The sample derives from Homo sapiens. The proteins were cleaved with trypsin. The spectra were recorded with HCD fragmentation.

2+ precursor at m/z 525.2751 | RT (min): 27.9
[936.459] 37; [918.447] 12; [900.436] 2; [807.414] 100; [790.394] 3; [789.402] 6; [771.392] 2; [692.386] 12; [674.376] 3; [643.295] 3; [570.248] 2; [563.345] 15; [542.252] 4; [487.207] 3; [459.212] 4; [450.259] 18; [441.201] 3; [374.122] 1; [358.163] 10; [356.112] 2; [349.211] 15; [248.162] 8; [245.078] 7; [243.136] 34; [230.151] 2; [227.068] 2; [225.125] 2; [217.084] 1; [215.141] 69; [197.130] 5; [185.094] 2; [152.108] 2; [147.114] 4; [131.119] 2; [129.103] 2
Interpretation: LQ[Deamidated]DELTTTK [near certain]
Chemical formula: C44H76N10O19
Precursor mass error: +6.5 ppm
Explained intensity: 93%
Backbone bonds with an ion: 8 of 8
Protein match: Protein phosphatase 1 regulatory subunit 21 (PPP1R21, Q6ZMI0)
Neutral mass: 1048.536 Da
Order taken from the database: none
Annotation: 807.414 [y7], 215.141 [a2], 936.459 [y8], 243.136 [b2], 450.259 [y4], 563.345 [y5], 349.211 [y3], 692.386 [y6], 918.447 [y8-H2O], 358.163 [b3], 248.162 [y2], 245.078 [internal Q[Deamidated]D], 789.402 [y7-H2O], 147.114 [y1], 459.212 [a4], 790.394 [y7-NH3], 674.376 [y6-H2O], 487.207 [b4], 356.112 [internal Q[Deamidated]DE-H2O], 225.125 [b2-H2O], 129.103 [y1-H2O], 230.151 [y2-H2O], 217.084 [internal Q[Deamidated]D-CO], 374.122 [internal Q[Deamidated]DE]